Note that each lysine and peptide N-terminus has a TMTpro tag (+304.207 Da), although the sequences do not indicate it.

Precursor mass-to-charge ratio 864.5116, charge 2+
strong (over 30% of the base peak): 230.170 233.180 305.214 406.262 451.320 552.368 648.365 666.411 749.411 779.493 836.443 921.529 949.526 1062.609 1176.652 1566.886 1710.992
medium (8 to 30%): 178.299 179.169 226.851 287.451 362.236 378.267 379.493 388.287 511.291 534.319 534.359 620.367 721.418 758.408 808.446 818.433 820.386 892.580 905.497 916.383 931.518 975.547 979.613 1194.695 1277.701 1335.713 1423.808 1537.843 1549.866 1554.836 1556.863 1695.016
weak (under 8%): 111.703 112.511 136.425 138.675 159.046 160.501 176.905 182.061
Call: TQNTSLINTK
Probability: 0.99
Formula: C62[13C]14H132N16[15N]4O24; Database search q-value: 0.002; Peptide ends: one end was not made by the enzyme; Order taken from the database: none
Fragment matches: 305.214 -> whole tag | 378.267 -> a1 | 406.262 -> b1 | 451.320 -> y1 | 534.319 -> b2 | 534.359 -> y2-H2O | 552.368 -> y2 | 620.367 -> a3 | 648.365 -> b3 | 666.411 -> y3 | 721.418 -> a4 | 749.411 -> b4 | 779.493 -> y4 | 808.446 -> a5 | 818.433 -> b5-H2O | 836.443 -> b5 | 892.580 -> y5 | 921.529 -> a6 | 931.518 -> b6-H2O | 949.526 -> b6 | 979.613 -> y6 | 1062.609 -> b7 | 1176.652 -> b8 | 1194.695 -> y8 | 1277.701 -> b9

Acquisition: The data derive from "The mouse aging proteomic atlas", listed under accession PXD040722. The sample originates from Mus musculus. Experimental condition: strain: C57BL/6J; genotype: wild type; mixed in run: ages 6, 15, 24 and 30 months. Enzymatic digestion was performed using trypsin. Measurements were performed with Orbitrap Fusion Lumos as the instrument.